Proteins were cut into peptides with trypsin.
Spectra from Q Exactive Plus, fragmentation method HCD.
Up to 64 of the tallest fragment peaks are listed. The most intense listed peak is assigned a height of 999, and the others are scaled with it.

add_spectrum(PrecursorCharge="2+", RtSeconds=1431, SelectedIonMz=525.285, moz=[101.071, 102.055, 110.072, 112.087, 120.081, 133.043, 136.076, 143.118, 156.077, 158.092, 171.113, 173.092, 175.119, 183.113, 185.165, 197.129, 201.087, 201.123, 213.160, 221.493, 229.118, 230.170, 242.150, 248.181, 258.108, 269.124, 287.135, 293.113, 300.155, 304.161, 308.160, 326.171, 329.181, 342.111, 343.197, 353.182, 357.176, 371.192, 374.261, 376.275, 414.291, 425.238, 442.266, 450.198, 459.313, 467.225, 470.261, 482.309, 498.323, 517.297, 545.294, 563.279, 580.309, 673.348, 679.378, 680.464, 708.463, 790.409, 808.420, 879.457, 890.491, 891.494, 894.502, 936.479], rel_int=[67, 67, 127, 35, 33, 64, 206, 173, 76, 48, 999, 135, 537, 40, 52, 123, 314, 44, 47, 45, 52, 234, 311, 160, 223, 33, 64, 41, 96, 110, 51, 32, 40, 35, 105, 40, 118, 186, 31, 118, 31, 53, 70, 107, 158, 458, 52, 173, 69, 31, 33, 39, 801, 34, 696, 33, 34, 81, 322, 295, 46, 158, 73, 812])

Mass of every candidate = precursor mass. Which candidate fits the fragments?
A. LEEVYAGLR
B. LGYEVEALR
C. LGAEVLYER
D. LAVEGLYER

C, that is, LGAEVLYER. Totals of matched b and y ions: 2 for A, 4 for B, 12 for C and 6 for D.

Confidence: very high, 99%
Peaks accounted for: {"b2": 171.113, "y8": 936.479, "y4": 580.309, "y5": 679.378, "y1": 175.119, "y3": 467.225, "y6": 808.420, "internal AE": 201.087, "b3": 242.150, "y7": 879.457, "internal GAE": 258.108, "immonium Y": 136.076, "b4": 371.192, "a2": 143.118, "internal AE-CO": 173.092, "internal GAEV": 357.176, "y2": 304.161, "y3-NH3": 450.198, "a4": 343.197, "internal AEV": 300.155, "y6-H2O": 790.409, "a5": 442.266, "immonium E": 102.055, "y2-NH3": 287.135, "internal VL-CO": 185.165, "internal EV": 229.118, "b5": 470.261, "y1-NH3": 158.092, "internal VL": 213.160, "internal EV-CO": 201.123, "internal YE": 293.113, "b4-H2O": 353.182, "y4-NH3": 563.279, "immonium R-NH3": 112.087}